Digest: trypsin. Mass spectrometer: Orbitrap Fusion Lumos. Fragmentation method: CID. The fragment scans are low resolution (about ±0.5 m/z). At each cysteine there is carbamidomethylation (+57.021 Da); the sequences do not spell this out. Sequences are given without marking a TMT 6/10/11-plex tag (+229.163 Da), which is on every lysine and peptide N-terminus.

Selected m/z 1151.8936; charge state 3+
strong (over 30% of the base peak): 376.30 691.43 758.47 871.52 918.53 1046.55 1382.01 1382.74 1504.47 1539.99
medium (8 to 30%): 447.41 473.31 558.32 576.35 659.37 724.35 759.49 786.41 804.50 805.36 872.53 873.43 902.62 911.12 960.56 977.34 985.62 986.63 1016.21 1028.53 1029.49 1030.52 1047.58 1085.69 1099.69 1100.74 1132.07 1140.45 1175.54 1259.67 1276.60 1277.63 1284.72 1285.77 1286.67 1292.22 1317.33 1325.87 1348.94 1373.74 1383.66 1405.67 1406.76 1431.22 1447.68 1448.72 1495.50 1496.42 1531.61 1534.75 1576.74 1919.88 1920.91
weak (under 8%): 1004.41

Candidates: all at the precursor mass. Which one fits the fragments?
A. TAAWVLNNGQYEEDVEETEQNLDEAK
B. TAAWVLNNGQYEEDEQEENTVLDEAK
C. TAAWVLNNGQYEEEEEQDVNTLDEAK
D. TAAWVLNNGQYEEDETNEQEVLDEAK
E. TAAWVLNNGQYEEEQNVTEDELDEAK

Option: A; peptide: TAAWVLNNGQYEEDVEETEQNLDEAK. Matched b and y ions: 25 for A, 19 for B, 18 for C, 19 for D and 18 for E.

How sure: 99%
Explained peaks: 918.53 (y6) | 1539.99 (b25^2+) | 871.52 (b6) | 758.47 (b5) | 691.43 (y4) | 1046.55 (y7) | 376.30 (y1) | 1382.01 (b22^2+) | 1504.47 (b24^2+) | 1099.69 (b8) | 447.41 (y2) | 1447.68 (b11) | 1284.72 (b10) | 1276.60 (y9) | 576.35 (y3) | 1140.45 (b18^2+ or y17-18^2+) | 985.62 (b7) | 1100.74 (b8 13C) | 872.53 (b6 13C) | 1325.87 (b21^2+) | 1919.88 (b15) | 1285.77 (b10 13C) | 1405.67 (y10) | 1175.54 (y8) | 1259.67 (y9-17 or b20-18^2+) | 804.50 (y5) | 1277.63 (y9 13C) | 473.31 (b3) | 1448.72 (b11 13C) | 1292.22 (y20^2+) | 1348.94 (y21^2+) | 759.49 (b5 13C) | 1085.69 (y16^2+) | 1047.58 (y7 13C) | 659.37 (b4) | 960.56 (b15^2+) | 1016.21 (b16-18^2+) | 1029.49 (y7-17) | 911.12 (b14^2+) | 1920.91 (b15 13C) | 1534.75 (y11) | 1028.53 (y7-18) | 786.41 (y5-18) | 1576.74 (b12) | 1406.76 (y10 13C) | 558.32 (y3-18) | 1004.41 (y15^2+)